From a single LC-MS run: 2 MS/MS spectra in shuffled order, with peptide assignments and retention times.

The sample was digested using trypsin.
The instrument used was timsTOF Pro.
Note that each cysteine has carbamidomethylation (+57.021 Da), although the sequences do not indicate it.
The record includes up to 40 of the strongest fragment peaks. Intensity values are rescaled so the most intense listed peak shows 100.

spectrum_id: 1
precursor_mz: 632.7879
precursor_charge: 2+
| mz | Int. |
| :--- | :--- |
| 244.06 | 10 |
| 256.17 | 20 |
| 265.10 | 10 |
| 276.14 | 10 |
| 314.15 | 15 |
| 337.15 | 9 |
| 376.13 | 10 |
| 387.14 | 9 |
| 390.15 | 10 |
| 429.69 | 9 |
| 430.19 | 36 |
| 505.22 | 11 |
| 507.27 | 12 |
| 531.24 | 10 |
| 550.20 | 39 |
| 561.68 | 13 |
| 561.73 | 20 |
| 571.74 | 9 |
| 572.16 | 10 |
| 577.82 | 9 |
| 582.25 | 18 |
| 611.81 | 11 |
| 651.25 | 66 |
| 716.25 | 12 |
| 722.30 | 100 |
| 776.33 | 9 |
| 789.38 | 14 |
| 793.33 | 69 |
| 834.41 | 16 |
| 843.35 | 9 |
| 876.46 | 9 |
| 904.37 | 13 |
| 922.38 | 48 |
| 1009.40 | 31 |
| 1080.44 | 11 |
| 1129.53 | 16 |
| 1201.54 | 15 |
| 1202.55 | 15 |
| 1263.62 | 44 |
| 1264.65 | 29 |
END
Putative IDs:
1. LAASEAATYCAH - 0.99
Marked peaks: y3 = 387.14, y4 = 550.20, y5 = 651.25, y6 = 722.30, y7 = 793.33, y8 = 922.38, y9 = 1009.40, y10 = 1080.44, b3 = 256.17, y8-H2O = 904.37
RT (min): 12.2

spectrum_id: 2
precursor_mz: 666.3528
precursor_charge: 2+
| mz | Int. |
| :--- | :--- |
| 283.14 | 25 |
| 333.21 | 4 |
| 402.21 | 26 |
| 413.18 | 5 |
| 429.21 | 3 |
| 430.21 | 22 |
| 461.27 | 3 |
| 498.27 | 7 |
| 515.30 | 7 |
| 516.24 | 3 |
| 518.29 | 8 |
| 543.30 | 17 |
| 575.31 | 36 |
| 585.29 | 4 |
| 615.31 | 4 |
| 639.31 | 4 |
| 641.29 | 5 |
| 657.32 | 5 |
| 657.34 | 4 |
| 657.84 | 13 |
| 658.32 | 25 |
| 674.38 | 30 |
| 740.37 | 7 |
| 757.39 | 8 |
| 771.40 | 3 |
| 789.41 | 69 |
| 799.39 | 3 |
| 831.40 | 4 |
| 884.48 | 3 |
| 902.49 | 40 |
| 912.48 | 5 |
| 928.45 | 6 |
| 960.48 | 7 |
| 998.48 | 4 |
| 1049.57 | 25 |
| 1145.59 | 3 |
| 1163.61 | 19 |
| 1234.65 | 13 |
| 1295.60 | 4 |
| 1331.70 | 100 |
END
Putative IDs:
1. PANFLDVGGGASVK - 0.99
Marked peaks: y3 = 333.21, y5 = 461.27, y6 = 518.29, y7 = 575.31, y8 = 674.38, y9 = 789.41, y10 = 902.49, y11 = 1049.57, y12 = 1163.61, y13 = 1234.65, b3 = 283.14, b4 = 430.21, b5 = 543.30, b6 = 658.32, b7 = 757.39, b10 = 928.45, y9-H2O = 771.40, y10-H2O = 884.48, y12-H2O = 1145.59, b4-NH3 = 413.18, b6-NH3 = 641.29, b7-NH3 = 740.37, a4 = 402.21, a5 = 515.30, precursor-H2O^2 = 657.34, precursor-NH3^2 = 657.84, precursor = 1331.70
RT (min): 21.6